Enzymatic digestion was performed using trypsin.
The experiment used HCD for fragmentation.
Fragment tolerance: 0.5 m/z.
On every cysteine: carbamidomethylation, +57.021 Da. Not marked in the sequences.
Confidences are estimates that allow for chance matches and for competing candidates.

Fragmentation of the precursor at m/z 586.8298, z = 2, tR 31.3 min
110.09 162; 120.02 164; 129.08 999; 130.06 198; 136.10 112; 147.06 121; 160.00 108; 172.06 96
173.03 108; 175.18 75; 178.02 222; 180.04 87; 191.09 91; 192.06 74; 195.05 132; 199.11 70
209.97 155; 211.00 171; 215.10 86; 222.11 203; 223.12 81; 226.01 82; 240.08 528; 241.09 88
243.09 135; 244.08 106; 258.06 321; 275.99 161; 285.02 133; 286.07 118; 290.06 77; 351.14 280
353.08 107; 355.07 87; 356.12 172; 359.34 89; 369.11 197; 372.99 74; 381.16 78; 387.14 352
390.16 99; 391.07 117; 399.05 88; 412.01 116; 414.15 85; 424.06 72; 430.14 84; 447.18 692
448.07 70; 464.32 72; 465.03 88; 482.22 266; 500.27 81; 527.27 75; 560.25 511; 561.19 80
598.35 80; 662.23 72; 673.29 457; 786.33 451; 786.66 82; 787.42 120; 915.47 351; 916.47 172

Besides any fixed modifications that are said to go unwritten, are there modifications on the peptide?
No, there is none to report.

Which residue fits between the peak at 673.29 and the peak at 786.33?
Gap 113.04: leucine or isoleucine (L/I), residue mass 113.08.

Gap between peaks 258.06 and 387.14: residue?
The separation is 129.08, consistent with glutamate (E) at residue mass 129.04.

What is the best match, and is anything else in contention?
EKELLIGNEK, firm, 99%

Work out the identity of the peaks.
y1-H2O at 129.08, y1 at 147.06, b2-H2O at 240.08, b2 at 258.06, y2 at 275.99, b3-H2O at 369.11, y3-NH3 at 372.99, b3 at 387.14, y3 at 390.16, y4-NH3 at 430.14, y4 at 447.18, y4 M+1 at 448.07, b4-H2O at 482.22, b4 at 500.27, y5 at 560.25, y5 M+1 at 561.19, y6 at 673.29, y7 at 786.33, y8 at 915.47, y8 M+1 at 916.47